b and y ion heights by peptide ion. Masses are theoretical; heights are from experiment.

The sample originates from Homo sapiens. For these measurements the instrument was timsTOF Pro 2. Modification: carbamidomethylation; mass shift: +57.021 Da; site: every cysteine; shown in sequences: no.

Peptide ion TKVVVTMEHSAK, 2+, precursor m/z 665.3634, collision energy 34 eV
230.150 / 793 <b2>; 329.218 / 999 <b3>; 428.287 / 602 <b4>; 442.241 / 999 <y4>; 527.355 / 676 <b5>;
702.324 / 147 <y6>; 803.372 / 338 <y7>; 888.486 / 852 <b8>; 902.440 / 720 <y8>; 1001.508 / 881 <y9>;
1100.577 / 323 <y10>

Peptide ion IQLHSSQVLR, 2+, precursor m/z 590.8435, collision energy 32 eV
242.150 / 449 <b2>; 288.203 / 338 <y2>; 355.234 / 425 <b3>; 492.293 / 73 <b4>; 515.330 / 153 <y4>;
579.325 / 115 <b5>; 602.362 / 348 <y5>; 666.357 / 212 <b6>; 689.394 / 999 <y6>; 794.416 / 167 <b7>;
826.453 / 219 <y7>; 893.484 / 164 <b8>; 939.537 / 407 <y8>; 1006.568 / 146 <b9>; 1067.596 / 153 <y9>

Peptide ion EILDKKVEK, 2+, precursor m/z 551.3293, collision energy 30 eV
243.134 / 301 <b2>; 276.155 / 264 <y2>; 375.224 / 310 <y3>; 471.245 / 176 <b4>; 503.319 / 356 <y4>;
631.414 / 472 <y5>; 727.435 / 190 <b6>; 746.441 / 999 <y6>; 826.503 / 97 <b7>; 859.525 / 809 <y7>;
955.546 / 365 <b8>; 972.609 / 190 <y8>

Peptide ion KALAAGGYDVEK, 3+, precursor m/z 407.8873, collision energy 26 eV
256.663 / 278 <b6++>; 276.155 / 282 <y2>; 313.223 / 365 <b3>; 375.224 / 518 <y3>; 384.261 / 809 <b4>;
455.219 / 467 <y9++>; 455.298 / 342 <b5>; 490.251 / 999 <y4>; 512.319 / 305 <b6>; 569.341 / 527 <b7>;
653.314 / 504 <y5>; 710.336 / 287 <y6>; 732.404 / 208 <b8>; 767.357 / 518 <y7>; 838.394 / 421 <y8>;
847.431 / 106 <b9>

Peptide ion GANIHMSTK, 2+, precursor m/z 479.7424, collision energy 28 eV
243.109 / 127 <b3>; 248.160 / 91 <y2>; 335.193 / 215 <y3>; 356.193 / 185 <b4>; 466.233 / 274 <y4>;
493.252 / 78 <b5>; 603.292 / 999 <y5>; 624.292 / 142 <b6>; 711.324 / 90 <b7>; 716.376 / 349 <y6>;
812.372 / 68 <b8>; 830.419 / 122 <y7>; 901.456 / 125 <y8>

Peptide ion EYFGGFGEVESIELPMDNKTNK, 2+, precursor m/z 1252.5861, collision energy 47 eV
362.203 / 329 <y3>; 604.341 / 999 <y5>; 701.293 / 125 <b6>; 887.357 / 352 <b8>; 947.461 / 420 <y8>;
986.425 / 454 <b9>; 1060.546 / 114 <y9>; 1115.468 / 114 <b10>; 1189.588 / 477 <y10>

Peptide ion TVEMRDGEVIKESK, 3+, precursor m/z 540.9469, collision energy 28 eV
201.123 / 34 <b2>; 234.145 / 74 <y2>; 302.687 / 6 <y5++>; 330.166 / 31 <b3>; 352.221 / 40 <y6++>;
363.187 / 108 <y3>; 416.742 / 42 <y7++>; 445.253 / 27 <y8++>; 459.703 / 42 <b8++>; 491.282 / 112 <y4>;
509.237 / 26 <b9++>; 580.817 / 65 <y10++>; 604.366 / 139 <y5>; 617.308 / 42 <b5>; 629.827 / 43 <b11++>;
646.337 / 210 <y11++>; 694.348 / 88 <b12++>; 703.435 / 98 <y6>; 710.859 / 999 <y12++>; 732.334 / 52 <b6>;
737.864 / 48 <b13++>; 760.393 / 315 <y13++>; 789.356 / 50 <b7>; 832.477 / 26 <y7>; 889.499 / 33 <y8>;
918.399 / 117 <b8>; 1004.526 / 36 <y9>; 1017.467 / 84 <b9>; 1130.551 / 22 <b10>; 1160.627 / 10 <y10>;
1258.646 / 38 <b11>

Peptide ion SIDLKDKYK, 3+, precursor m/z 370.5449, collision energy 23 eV
201.123 / 101 <b2>; 310.176 / 338 <y2>; 341.200 / 187 <y5++>; 397.742 / 198 <y6++>; 438.271 / 410 <y3>;
455.256 / 587 <y7++>; 511.798 / 142 <y8++>; 553.298 / 999 <y4>; 557.329 / 130 <b5>; 681.393 / 649 <y5>;
794.477 / 159 <y6>; 800.451 / 54 <b7>; 909.504 / 130 <y7>

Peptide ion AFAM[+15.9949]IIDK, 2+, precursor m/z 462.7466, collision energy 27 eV
262.140 / 205 <y2>; 290.150 / 257 <b3>; 375.224 / 250 <y3>; 437.185 / 121 <b4>; 488.308 / 631 <y4>;
550.269 / 326 <b5>; 635.343 / 260 <y5>; 706.380 / 999 <y6>; 853.449 / 76 <y7>

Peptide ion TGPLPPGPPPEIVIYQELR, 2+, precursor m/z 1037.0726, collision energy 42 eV
256.129 / 741 <b3>; 369.213 / 893 <b4>; 466.266 / 379 <b5>; 620.340 / 999 <b7>; 717.393 / 666 <b8>;
1040.541 / 605 <b11>; 1356.752 / 424 <y11>; 1607.879 / 363 <y14>

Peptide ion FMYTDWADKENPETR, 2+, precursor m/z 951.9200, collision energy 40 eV
616.305 / 461 <y5>; 844.333 / 522 <b6>; 873.442 / 200 <y7>; 988.469 / 169 <y8>; 1030.397 / 799 <b8>;
1245.586 / 400 <y10>; 1287.535 / 738 <b10>; 1360.613 / 999 <y11>

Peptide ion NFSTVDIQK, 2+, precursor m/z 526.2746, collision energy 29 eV
262.119 / 210 <b2>; 349.151 / 163 <b3>; 388.255 / 89 <y3>; 503.282 / 435 <y4>; 602.351 / 163 <y5>;
703.398 / 473 <y6>; 790.430 / 999 <y7>; 937.499 / 25 <y8>

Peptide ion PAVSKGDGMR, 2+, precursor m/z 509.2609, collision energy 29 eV
363.181 / 597 <y3>; 535.229 / 673 <y5>; 655.341 / 291 <b7>; 663.324 / 409 <y6>; 750.356 / 479 <y7>;
843.403 / 402 <b9>; 849.425 / 999 <y8>; 920.462 / 354 <y9>